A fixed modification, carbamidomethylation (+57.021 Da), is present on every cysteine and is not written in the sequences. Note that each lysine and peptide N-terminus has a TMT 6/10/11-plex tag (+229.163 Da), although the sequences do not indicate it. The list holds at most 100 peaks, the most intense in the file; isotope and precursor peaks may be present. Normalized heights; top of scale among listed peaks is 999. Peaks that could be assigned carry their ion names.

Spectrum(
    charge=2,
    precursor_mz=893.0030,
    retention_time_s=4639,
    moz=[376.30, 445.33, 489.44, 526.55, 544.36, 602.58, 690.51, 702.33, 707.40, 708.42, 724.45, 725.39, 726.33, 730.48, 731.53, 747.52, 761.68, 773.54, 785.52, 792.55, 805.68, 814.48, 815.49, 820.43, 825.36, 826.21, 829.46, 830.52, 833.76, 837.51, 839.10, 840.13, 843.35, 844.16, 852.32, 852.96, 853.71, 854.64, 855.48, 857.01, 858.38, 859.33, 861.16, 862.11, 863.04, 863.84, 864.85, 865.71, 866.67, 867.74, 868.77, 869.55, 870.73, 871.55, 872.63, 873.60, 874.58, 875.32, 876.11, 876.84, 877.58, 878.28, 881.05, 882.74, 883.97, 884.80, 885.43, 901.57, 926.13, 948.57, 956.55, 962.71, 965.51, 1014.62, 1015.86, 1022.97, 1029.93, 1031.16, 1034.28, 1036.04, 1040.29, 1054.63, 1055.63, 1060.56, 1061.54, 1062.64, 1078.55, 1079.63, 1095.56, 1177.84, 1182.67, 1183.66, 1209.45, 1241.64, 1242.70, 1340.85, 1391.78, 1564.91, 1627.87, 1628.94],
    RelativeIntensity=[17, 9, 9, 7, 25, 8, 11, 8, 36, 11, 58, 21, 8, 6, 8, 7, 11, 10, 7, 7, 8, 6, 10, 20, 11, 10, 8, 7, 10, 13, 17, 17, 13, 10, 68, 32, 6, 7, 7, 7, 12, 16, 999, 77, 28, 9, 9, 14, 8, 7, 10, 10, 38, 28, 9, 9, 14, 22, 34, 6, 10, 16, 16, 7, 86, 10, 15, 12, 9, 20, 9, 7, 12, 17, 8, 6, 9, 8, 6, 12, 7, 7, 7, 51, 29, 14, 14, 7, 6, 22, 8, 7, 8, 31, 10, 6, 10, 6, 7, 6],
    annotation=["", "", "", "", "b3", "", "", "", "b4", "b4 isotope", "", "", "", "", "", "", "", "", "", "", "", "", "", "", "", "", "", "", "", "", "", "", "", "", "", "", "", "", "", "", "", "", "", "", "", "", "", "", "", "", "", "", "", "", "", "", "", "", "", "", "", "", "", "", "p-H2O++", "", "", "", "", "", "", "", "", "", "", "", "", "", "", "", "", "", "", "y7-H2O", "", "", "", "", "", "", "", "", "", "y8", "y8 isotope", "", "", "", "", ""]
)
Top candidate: NSLYLQM(ox)NSLK (prob. 0.90)
Mods: oxidation on M7 | Mass error: +0.4 ppm | Share of listed intensity explained: 10% | Bond coverage: 2 of 10 | From protein: Immunoglobulin heavy variable 3-72 (IGHV3-72, A0A0B4J1Y9) | Protein positions: 98-108 | Taxon: Homo sapiens | Precursor neutral mass: 1783.991 Da

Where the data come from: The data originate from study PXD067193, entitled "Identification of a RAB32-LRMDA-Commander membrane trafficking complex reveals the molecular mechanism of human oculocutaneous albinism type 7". organism=Homo sapiens. Experimental condition: material: GFP-trap pulldown from cultured cells; treatment: GFP-trap pull-down; method: TMT 10plex, high-pH fractionated, SPS-MS3, Proteome Discoverer result file. Peptides were produced with trypsin as the protease. Precursor fragmentation: CID. MS2 resolution: low (0.5 m/z tolerance).